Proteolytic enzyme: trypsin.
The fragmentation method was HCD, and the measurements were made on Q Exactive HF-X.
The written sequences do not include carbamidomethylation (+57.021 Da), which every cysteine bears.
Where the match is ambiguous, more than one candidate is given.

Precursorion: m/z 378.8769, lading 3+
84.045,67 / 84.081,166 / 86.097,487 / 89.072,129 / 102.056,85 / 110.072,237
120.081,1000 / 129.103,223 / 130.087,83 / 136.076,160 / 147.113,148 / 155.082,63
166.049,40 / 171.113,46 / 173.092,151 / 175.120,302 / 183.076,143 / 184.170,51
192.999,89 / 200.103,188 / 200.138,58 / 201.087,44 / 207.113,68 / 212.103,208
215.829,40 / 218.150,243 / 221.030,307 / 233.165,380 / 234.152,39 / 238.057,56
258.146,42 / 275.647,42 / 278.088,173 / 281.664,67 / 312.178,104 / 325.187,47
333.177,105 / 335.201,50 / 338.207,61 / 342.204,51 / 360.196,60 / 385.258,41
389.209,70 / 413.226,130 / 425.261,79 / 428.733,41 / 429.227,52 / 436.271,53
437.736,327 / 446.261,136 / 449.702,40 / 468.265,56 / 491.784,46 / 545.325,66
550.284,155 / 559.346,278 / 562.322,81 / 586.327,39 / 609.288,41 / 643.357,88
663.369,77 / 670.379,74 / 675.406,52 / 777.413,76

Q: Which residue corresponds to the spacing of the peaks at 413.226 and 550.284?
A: The separation is 137.058, consistent with histidine (H) at residue mass 137.059.

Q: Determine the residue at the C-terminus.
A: Arginine, written R.

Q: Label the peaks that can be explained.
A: imm. L/I at 86.097, imm. H at 110.072, imm. F at 120.081, y1 at 175.120, internal PN at 212.103, a2 at 233.165, y4(2+) at 275.647, y2 at 312.178, internal LPN at 325.187, y6(2+) at 389.209, y3 at 413.226, y7-H2O(2+) at 428.733, y7-NH3(2+) at 429.227, y7(2+) at 437.736, y4 at 550.284, y5 at 663.369, y6 at 777.413

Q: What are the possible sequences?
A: FLPNLHTHR
Est. probability: 99%

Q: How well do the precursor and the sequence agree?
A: The calculated m/z comes out at 378.8771, for an error of -0.5 ppm.

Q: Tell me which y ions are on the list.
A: y1, y2, y3, y4, y5, y6 and y7.